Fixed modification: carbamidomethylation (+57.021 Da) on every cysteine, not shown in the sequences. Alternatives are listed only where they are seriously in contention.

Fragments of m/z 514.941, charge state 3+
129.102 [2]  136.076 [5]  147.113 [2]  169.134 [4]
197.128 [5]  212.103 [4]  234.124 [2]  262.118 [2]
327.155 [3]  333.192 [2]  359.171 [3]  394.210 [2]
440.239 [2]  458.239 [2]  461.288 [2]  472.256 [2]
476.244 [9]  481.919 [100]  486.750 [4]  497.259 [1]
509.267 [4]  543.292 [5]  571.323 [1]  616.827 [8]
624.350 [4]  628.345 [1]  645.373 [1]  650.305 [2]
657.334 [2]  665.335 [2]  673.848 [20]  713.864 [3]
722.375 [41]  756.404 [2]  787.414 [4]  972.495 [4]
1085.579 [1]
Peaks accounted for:
| m/z | ion |
|---|---|
| 147.113 | y(1) |
| 333.192 | y(2) |
| 461.288 | y(3) |
| 624.350 | y(4) |
| 787.414 | y(5) |
| 394.210 | y(5)++ |
| 972.495 | y(7) |
| 486.750 | y(7)++ |
| 1085.579 | y(8) |
| 543.292 | y(8)++ |
| 616.827 | y(9)++ |
| 673.848 | y(10)++ |
| 722.375 | y(11)++ |
| 481.919 | y(11)+++ |
| 197.128 | b(2) |
| 458.239 | b(4) |
| 571.323 | b(5) |
| 628.345 | b(6) |
| 756.404 | b(7) |
| 129.102 | y(1)-H2O |
| 665.335 | y(10)-NH3++ |
| 713.864 | y(11)-NH3++ |
| 169.134 | a(2) |
| 509.267 | parent-NH3+++ |
| 212.103 | internal PN |
| 234.124 | internal NF-CO |
| 262.118 | internal NF |
| 359.171 | internal PNF |
| 472.256 | internal PNFI |
| 657.334 | internal PNFIGQ |
| 136.076 | Y immonium |
Possible identities:
* VPNFIGQYYKWK	confident
Mods: none
Calculated mass: 1541.8031 Da
Backbone bonds with an ion: 11 of 11
Observed mass: 1541.801 Da

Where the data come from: Conditions of this sample: run type: standard. Fragmentation by HCD. The sample consists of synthetic peptides.